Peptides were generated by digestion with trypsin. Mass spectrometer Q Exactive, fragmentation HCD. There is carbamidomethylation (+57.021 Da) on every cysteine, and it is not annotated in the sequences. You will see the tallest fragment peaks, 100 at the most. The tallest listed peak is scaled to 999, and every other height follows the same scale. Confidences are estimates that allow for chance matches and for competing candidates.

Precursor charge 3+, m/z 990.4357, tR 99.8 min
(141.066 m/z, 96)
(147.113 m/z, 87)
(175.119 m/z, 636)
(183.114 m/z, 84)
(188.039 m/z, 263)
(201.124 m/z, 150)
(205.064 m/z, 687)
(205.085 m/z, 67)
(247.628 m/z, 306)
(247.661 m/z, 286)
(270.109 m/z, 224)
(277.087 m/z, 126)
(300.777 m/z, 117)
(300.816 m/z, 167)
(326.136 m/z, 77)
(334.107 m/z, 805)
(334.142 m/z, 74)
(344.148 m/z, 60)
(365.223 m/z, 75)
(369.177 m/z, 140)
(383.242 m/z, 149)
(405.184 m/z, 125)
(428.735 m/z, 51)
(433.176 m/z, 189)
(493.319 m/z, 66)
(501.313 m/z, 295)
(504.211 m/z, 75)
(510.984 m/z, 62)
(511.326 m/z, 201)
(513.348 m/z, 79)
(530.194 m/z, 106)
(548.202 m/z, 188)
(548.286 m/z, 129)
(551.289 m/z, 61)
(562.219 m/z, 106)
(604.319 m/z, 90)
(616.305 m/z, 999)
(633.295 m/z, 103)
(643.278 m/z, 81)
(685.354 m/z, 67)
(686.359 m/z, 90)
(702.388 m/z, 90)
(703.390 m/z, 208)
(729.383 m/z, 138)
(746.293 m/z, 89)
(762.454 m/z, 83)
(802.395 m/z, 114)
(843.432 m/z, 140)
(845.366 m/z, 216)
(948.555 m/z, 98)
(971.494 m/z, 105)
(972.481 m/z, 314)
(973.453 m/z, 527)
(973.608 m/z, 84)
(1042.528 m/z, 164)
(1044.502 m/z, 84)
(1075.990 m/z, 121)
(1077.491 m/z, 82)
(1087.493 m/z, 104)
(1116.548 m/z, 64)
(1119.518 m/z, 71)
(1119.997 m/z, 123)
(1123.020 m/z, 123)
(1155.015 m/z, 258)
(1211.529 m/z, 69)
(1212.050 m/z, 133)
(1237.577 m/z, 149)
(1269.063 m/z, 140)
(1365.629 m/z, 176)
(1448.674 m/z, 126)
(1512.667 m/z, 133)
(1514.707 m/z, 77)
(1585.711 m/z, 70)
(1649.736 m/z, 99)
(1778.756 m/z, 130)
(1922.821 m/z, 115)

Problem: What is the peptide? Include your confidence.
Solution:
  GM[Oxidation]EVDIASGMAIEHM[Oxidation]CYAQNIPTQDR (high)

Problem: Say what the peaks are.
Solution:
b2-CH4SO: 141.066
y1: 175.119
b2: 205.064
b3-CH4SO: 270.109
M[Oxidation]E internal: 277.087
EVD-H2O internal: 326.136
b3: 334.107
EVD internal: 344.148
b4-CH4SO: 369.177
a4: 405.184
b4: 433.176
b5-H2O: 530.194
b5: 548.202
y5: 616.305
b6-H2O: 643.278
y6: 729.383
y7: 843.432
y8: 971.494
y9: 1042.528
y18^2: 1075.990
y20^2: 1155.015
y22^2: 1269.063
y11: 1365.629
y12: 1512.667
y13-CH4SO: 1585.711
y13: 1649.736
y14: 1778.756

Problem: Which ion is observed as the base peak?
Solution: Assignment for m/z 616.305: y5, i.e. the last 5 residues (PTQDR), charge 1+.

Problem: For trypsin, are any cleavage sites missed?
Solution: No.